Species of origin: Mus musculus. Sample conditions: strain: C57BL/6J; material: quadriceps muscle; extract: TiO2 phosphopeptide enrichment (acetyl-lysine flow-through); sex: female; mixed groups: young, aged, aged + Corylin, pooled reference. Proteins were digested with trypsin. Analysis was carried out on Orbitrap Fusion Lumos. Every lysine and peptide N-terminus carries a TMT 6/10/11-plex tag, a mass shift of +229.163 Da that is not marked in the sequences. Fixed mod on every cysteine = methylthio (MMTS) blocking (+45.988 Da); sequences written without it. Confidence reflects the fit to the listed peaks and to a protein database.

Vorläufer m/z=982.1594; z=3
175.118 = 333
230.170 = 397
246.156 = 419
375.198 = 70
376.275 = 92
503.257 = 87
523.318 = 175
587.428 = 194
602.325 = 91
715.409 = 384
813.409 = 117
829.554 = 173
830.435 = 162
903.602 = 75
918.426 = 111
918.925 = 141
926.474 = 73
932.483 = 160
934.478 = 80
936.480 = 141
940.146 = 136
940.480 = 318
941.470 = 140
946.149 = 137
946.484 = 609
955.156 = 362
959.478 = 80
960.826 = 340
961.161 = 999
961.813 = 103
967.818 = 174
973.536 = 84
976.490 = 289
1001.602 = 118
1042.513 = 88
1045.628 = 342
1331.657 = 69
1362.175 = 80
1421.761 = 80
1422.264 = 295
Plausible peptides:
#1 KLETDISQIQGEM(+15.99)EDIVQEAR and a calcium ion in place of two protons (+37.947 Da), position not fixed by the fragments (0.90)
Neutral mass: 2943.456 Da
Fragment ions: [(175.118, "y1"), (230.170, "whole tag"), (246.156, "y2"), (375.198, "y3"), (503.257, "y4"), (523.318, "b5²⁺"), (587.428, "b1"), (602.325, "y5"), (715.409, "y6"), (813.409, "y7-NH3"), (829.554, "b3"), (830.435, "y7"), (941.470, "y8-H2O"), (959.478, "y8"), (960.826, "p-CH4SO³⁺"), (961.161, "p-CH4SO³⁺ iso1"), (976.490, "p-NH3³⁺"), (1042.513, "y9-CH4SO"), (1045.628, "b5")]